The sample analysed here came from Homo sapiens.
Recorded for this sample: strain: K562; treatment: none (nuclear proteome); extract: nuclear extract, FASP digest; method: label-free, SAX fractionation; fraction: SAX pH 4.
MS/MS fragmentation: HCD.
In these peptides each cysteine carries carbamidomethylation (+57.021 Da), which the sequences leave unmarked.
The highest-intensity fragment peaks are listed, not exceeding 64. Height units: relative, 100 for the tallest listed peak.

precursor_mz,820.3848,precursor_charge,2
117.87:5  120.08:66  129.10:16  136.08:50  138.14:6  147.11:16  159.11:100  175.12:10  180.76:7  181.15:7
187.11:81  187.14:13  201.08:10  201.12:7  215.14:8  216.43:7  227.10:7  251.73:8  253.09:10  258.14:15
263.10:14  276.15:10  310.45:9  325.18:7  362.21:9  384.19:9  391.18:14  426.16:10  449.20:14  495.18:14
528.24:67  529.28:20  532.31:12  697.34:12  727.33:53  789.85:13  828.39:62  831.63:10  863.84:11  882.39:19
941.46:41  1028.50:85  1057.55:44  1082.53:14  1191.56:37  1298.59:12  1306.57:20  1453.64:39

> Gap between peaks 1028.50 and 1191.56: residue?
Observed difference: 163.06. Matching residue: tyrosine (Y). Residue mass: 163.06.

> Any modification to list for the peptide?
No, none.

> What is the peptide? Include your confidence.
{"SVFDYSINSVHDEK": "secure, 99%"}

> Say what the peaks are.
159.11 is a2, 1028.50 is y9, 187.11 is b2, 528.24 is y4, 120.08 is Imm-F, 828.39 is y7, 727.33 is y12^2+, 136.08 is Imm-Y, 941.46 is y8, 1453.64 is y12, 1191.56 is y10, 1306.57 is y11, 129.10 is y1-H2O, 147.11 is y1, 258.14 is y2-H2O, 263.10 is int(FD), 449.20 is b4, 391.18 is y3, 253.09 is int(HD), 276.15 is y2, 426.16 is int(FDY), 201.12 is int(SI)